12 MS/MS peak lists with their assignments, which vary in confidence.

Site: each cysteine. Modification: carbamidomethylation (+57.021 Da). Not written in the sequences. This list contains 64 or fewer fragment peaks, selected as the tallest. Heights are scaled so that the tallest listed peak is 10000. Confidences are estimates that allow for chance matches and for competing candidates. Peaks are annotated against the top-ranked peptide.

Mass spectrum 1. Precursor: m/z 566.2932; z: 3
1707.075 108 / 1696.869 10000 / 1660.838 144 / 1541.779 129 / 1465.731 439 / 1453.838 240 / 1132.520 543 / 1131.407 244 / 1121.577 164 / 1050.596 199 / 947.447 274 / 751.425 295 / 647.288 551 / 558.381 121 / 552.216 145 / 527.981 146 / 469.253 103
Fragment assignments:
1696.87: precursor
647.29: y5
1465.73: b11
751.43: b6
1050.60: b8
469.25: b7++
Matches:
1) GRYFKVWLYHDGR [very likely]
Chemical formula: C81H113N23O18 | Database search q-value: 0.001 | Protein match: Carnitine O-palmitoyltransferase 1, liver isoform (Cpt1a, P97742) | Location: 340-352 | Taxon: Mus musculus | Precursor neutral mass: 1695.858 Da

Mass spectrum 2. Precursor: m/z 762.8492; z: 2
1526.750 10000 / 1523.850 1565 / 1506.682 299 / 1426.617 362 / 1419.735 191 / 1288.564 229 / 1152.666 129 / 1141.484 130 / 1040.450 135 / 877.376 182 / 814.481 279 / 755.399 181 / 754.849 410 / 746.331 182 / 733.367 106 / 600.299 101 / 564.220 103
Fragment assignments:
1288.56: y10
877.38: y7
1040.45: y8
1141.48: y9
564.22: y4
Matches:
1) VHFTYEIADCNR [very likely]
Chemical formula: C66H97N19O21S | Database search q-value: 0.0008 | Protein match: Cubilin (Cubn, Q9JLB4) | Location: 3386-3397 | Taxon: Mus musculus | Precursor neutral mass: 1523.684 Da

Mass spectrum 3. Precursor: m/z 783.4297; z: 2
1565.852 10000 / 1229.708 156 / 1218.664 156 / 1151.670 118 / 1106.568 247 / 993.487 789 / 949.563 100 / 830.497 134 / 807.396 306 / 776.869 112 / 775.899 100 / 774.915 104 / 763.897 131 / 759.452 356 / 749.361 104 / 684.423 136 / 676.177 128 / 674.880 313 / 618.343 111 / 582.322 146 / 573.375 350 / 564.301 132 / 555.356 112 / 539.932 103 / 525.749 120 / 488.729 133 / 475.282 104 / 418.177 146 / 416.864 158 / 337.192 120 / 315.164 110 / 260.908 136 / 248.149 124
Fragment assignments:
1565.85: precursor
993.49: y9
759.45: b6
573.38: b5
807.40: y8
1106.57: y10
582.32: b10++
830.50: b7
488.73: y9-NH3++
555.36: b5-H2O
315.16: y3-NH3
774.92: precursor-NH3++
Matches:
1) AFIKLWAFDAAQGK [very likely]
Chemical formula: C76H112N18O18 | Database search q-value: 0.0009 | Protein match: Protein AMBP (Ambp, Q07456) | Location: 297-310 | Taxon: Mus musculus | Precursor neutral mass: 1564.845 Da

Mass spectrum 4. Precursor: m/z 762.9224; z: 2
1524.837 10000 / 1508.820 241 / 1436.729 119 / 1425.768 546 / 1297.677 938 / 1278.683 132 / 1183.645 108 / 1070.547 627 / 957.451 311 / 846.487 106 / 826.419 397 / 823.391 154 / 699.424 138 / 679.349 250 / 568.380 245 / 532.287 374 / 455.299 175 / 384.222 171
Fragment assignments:
1524.84: precursor
1297.68: y10
1070.55: y8
1425.77: y11
826.42: y6
532.29: y4
957.45: y7
679.35: y5
568.38: b5
455.30: b4
699.42: b6
1183.65: y9
846.49: b7
Matches:
1) VKNILMFFHFTK [near certain]
Chemical formula: C75H113N17O15S | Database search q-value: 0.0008 | Protein match: UDP-glucuronosyltransferase 3A1 (Ugt3a1, Q3UP75) | Location: 201-212 | Taxon: Mus musculus | Precursor neutral mass: 1523.830 Da

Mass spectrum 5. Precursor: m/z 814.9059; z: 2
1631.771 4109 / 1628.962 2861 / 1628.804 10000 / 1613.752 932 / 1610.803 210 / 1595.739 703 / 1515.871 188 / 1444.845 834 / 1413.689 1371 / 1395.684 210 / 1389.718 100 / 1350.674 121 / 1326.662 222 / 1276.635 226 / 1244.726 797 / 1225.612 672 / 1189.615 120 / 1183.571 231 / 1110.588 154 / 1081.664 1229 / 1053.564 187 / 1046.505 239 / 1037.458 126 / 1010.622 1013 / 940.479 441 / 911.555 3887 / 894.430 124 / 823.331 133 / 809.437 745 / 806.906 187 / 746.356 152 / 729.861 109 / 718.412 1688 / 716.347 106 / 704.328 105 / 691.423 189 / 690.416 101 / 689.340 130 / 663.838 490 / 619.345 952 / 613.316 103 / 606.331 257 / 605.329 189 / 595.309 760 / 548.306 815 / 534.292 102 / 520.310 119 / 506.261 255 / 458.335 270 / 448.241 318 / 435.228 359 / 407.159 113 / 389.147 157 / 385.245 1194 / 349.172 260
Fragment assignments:
435.23: y3
1046.51: y8
1183.57: y9
746.36: b6
729.86: y11++
Matches:
1) GIFQHYFGIMPYR [very likely]
Chemical formula: C79H109N19O17S | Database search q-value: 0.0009 | Protein match: 2-acylglycerol O-acyltransferase 1 (Mogat1, Q91ZV4) | Location: 266-278 | Taxon: Mus musculus | Precursor neutral mass: 1627.797 Da

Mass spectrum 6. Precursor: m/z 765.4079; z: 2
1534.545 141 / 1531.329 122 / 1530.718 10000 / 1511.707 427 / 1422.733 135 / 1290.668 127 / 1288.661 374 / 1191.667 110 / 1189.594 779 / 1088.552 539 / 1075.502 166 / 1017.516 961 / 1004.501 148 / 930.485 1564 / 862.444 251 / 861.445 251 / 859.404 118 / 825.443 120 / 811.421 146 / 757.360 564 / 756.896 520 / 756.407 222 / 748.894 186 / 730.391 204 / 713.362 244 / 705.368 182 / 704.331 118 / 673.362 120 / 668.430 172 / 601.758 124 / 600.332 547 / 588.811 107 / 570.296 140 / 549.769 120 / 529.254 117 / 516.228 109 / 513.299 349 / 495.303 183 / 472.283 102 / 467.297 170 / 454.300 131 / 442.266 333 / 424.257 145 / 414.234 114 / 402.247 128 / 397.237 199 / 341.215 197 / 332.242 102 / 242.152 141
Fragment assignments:
930.49: y8
1017.52: y9
1189.59: y11
600.33: b6
1088.55: y10
756.90: precursor-NH3++
1288.66: y12
513.30: b5
442.27: b4
756.41: precursor-H2O++
341.22: b3
705.37: y6
424.26: b4-H2O
242.15: b2
825.44: b8
Matches:
1) LQVTASPQSLCGLR [very likely]
Chemical formula: C64H112N20O21S | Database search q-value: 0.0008 | Precursor neutral mass: 1528.801 Da

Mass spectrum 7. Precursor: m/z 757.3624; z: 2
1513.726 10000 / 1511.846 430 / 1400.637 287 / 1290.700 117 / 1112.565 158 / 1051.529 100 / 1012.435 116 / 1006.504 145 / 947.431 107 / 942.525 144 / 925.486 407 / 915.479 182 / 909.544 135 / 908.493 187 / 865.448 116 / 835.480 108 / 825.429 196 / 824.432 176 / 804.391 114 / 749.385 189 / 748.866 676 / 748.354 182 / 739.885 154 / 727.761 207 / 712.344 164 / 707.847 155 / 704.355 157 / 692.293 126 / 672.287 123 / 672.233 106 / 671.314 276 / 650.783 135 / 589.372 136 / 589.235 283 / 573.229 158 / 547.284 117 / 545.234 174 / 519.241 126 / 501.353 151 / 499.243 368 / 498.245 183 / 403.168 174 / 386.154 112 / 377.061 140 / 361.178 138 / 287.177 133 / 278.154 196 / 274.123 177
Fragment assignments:
1513.73: precursor
925.49: y8
1400.64: y11
589.24: b4
498.25: y4
748.35: precursor-H2O++
274.12: b2
824.43: y7
403.17: b3
361.18: y3
672.29: b5-H2O
547.28: y9-H2O++
Matches:
1) ICEWTINVHEGR [very likely]
Chemical formula: C65H100N20O20S | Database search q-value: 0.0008 | Protein match: Cubilin (Cubn, Q9JLB4) | Location: 2477-2488 | Taxon: Mus musculus | Precursor neutral mass: 1512.710 Da

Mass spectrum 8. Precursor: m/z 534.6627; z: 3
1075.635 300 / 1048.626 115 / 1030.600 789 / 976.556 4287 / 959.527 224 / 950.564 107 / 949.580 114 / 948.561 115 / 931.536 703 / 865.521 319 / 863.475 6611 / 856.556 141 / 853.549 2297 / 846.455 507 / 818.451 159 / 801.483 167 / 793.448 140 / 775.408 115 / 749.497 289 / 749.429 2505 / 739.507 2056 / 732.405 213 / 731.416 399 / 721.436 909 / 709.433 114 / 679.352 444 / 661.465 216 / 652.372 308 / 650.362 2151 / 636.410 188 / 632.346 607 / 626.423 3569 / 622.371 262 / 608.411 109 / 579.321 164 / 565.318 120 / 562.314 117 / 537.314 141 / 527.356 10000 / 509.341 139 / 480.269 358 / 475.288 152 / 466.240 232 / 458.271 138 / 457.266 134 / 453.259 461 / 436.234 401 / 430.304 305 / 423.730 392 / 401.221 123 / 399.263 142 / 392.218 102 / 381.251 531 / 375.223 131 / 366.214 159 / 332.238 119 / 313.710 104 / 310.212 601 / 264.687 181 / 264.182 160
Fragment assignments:
527.36: b5
976.56: y9
626.42: b6
480.27: y9-NH3++
1075.64: y10
959.53: y9-NH3
264.18: b5++
509.34: b5-H2O
608.41: b6-H2O
Matches:
1) SVKVIVGGKNFVNLK [toss-up]
Precursor neutral mass: 1600.966 Da

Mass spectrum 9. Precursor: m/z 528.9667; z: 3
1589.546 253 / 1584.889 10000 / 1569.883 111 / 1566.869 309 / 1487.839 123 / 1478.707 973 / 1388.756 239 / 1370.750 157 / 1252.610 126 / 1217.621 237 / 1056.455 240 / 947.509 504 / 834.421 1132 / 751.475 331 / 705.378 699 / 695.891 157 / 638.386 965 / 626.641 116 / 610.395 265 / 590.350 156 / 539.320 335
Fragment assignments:
1584.89: precursor
834.42: b7
638.39: y5
947.51: b8
751.48: y6
Matches:
1) QAM[+15.9949]FLNLIYKSLK [toss-up]
Precursor neutral mass: 1583.878 Da

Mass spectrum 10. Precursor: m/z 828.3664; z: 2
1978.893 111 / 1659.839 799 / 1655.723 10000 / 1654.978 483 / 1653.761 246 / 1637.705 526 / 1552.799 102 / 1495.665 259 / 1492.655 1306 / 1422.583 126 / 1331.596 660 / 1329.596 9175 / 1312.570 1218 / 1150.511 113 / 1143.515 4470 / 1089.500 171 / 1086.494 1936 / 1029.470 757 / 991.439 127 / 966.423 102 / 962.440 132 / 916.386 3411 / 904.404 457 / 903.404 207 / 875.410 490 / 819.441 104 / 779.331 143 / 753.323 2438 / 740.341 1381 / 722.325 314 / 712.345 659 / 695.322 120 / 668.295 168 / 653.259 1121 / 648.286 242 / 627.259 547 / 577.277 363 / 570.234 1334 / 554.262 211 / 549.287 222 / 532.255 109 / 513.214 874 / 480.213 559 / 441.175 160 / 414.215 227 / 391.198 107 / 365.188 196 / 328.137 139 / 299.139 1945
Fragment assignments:
1655.72: precursor
1329.60: y11
1143.52: y10
916.39: y7
753.32: y6
299.14: a2
1086.49: y9
740.34: b6
570.23: b4
1492.66: y12
1312.57: y11-NH3
513.21: b3
1029.47: y8
712.35: a6
480.21: y4
627.26: b5
875.41: a7
722.33: b6-H2O
648.29: y5-H2O
414.22: int. WGGL
903.40: b7
365.19: y3
1422.58: b11
391.20: int. GGLY
Matches:
1) YYWGGLYSWDMSK [near certain]
Chemical formula: C80H102N16O21S | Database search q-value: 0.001 | Protein match: Fibrinogen beta chain (Fgb, Q8K0E8) | Location: 436-448 | Taxon: Mus musculus | Precursor neutral mass: 1654.718 Da

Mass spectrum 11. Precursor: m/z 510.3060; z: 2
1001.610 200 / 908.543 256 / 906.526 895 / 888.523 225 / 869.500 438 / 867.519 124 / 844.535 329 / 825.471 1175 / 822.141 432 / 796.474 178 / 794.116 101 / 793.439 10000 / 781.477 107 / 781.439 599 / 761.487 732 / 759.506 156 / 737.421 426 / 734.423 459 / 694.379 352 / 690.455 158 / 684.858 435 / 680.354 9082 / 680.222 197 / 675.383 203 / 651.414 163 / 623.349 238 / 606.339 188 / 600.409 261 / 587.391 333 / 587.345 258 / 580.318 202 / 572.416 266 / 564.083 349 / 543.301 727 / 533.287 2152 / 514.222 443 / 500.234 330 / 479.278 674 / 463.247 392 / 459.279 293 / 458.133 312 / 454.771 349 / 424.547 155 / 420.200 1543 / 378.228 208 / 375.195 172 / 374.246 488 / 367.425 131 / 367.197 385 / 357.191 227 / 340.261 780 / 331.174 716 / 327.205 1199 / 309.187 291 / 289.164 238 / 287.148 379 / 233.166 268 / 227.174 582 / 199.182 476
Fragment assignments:
793.44: y6
680.35: y5
533.29: y4
420.20: y3
906.53: y7
340.26: b3
227.17: b2
374.25: int. LLF
199.18: a2
572.42: a5
600.41: b5
289.16: y2
Matches:
1) LLLFIMNR [near certain]
Chemical formula: C48H82N12O10S | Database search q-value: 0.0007 | Protein match: Phosphatidylinositol-3,5-bisphosphate 3-phosphatase MTMR14 (Mtmr14, Q8VEL2) | Location: 312-319 | Taxon: Mus musculus | Precursor neutral mass: 1018.597 Da

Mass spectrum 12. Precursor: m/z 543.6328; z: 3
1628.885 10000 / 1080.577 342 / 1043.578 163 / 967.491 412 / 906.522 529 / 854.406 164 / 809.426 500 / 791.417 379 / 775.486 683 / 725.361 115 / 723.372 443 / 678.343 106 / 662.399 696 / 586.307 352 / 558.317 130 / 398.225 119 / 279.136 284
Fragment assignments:
1628.89: precursor
662.40: y5
775.49: y6
906.52: y7
723.37: b6
967.49: b8
586.31: b5
1080.58: b9
854.41: b7
1043.58: y8
558.32: a5
Matches:
1) RGQPFHMILFLNR [very likely]
Chemical formula: C75H117N23O16S | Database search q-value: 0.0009 | Protein match: Protein-glutamine gamma-glutamyltransferase K (Tgm1, Q9JLF6) | Location: 142-154 | Taxon: Mus musculus | Precursor neutral mass: 1627.877 Da

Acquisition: Species of origin: Mus musculus. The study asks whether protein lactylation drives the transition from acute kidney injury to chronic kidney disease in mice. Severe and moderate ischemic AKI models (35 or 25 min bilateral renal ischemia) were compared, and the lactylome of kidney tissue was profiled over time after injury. Proteins were cut into peptides with trypsin. The instrument in this experiment was timsTOF Pro. Multiply charged fragments may be listed at their singly charged m/z, since the data were charge-deconvoluted.